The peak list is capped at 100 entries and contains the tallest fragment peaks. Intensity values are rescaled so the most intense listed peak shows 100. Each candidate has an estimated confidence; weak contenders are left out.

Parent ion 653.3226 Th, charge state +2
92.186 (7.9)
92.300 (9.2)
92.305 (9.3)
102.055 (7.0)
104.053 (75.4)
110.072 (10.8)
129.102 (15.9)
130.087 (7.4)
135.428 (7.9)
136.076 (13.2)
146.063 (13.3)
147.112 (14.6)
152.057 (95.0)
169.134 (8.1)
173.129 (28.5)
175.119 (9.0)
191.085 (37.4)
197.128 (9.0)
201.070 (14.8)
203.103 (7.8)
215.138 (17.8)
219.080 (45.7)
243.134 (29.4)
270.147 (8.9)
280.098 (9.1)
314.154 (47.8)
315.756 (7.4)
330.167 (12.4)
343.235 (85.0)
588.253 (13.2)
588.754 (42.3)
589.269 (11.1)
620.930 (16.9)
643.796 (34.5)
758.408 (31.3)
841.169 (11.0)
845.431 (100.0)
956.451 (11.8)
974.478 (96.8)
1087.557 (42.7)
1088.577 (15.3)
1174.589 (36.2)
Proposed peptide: MSLESSQAEPVK
Confidence: very high
Other possibilities: none in contention
Calculated monoisotopic mass: 1304.6282 Da; Precursor error: +1.9 ppm; Backbone bonds with an ion: 7 of 11; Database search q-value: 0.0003; Neutral mass: 1304.631 Da
Peaks accounted for: 102.06 (immonium E); 104.05 (immonium M); 129.10 (y1-H2O); 130.09 (y1-NH3); 147.11 (y1); 169.13 (int PV-CO); 191.09 (a2); 197.13 (int PV); 201.07 (b2-H2O); 215.14 (int LE-CO); 219.08 (b2); 243.13 (int LE); 314.15 (b3-H2O); 330.17 (int SLE); 343.24 (y3); 758.41 (y7); 845.43 (y8); 956.45 (y9-H2O); 974.48 (y9); 1087.56 (y10); 1174.59 (y11)

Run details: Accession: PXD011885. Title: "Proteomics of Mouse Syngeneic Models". The sample was sourced from Mus musculus. The sample: strain: EMT6; tumor type: breast cancer; extract: membrane-enriched fraction. Digestion was done with trypsin. Run on Q Exactive, fragmented with HCD.